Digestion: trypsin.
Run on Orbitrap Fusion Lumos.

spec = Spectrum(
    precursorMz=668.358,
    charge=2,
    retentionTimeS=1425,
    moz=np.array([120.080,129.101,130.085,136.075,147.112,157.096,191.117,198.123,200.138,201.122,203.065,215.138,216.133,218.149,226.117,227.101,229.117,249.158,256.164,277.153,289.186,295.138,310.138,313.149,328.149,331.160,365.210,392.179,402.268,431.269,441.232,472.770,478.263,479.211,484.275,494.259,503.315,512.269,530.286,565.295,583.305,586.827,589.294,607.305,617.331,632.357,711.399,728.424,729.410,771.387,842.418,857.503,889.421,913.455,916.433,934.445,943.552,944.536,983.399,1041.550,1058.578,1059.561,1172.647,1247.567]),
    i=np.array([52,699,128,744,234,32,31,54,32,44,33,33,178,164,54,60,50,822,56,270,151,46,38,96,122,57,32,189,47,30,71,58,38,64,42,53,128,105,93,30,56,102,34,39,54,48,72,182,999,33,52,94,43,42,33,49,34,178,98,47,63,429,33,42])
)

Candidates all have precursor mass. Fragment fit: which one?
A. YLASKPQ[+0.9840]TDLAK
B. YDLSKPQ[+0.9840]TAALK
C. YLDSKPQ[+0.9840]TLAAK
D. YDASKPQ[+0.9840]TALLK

Answer: C

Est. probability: 99%
Assignments: 129.101 [y1-H2O+] | 130.085 [y1-NH3+] | 136.075 [imm. Y] | 147.112 [y1+] | 198.123 [internal-SK-H2O] | 200.138 [y2-H2O+] | 201.122 [y2-NH3+] | 203.065 [internal-DS] | 215.138 [internal-TL] | 216.133 [internal-SK] | 218.149 [y2+] | 227.101 [internal-PQ[+0.9840]] | 229.117 [internal-LD] | 249.158 [a2+] | 256.164 [internal-LAA] | 277.153 [b2+] | 289.186 [y3+] | 310.138 [internal-PQ[+0.9840]T-H2O] | 313.149 [internal-DSK-H2O] | 328.149 [internal-PQ[+0.9840]T] | 331.160 [internal-DSK] | 365.210 [y7++] | 392.179 [b3+] | 402.268 [y4+] | 441.232 [internal-PQ[+0.9840]TL] | 472.770 [y9++] | 479.211 [b4+] | 503.315 [y5+] | 512.269 [internal-PQ[+0.9840]TLA] | 530.286 [y10++] | 583.305 [internal-PQ[+0.9840]TLAA] | 586.827 [y11++] | 589.294 [b5-H2O+] | 607.305 [b5+] | 632.357 [y6+] | 711.399 [y7-H2O+] | 729.410 [y7+] | 857.503 [y8+] | 916.433 [b8-H2O+] | 934.445 [b8+] | 944.536 [y9+] | 1041.550 [y10-H2O+] | 1059.561 [y10+] | 1172.647 [y11+]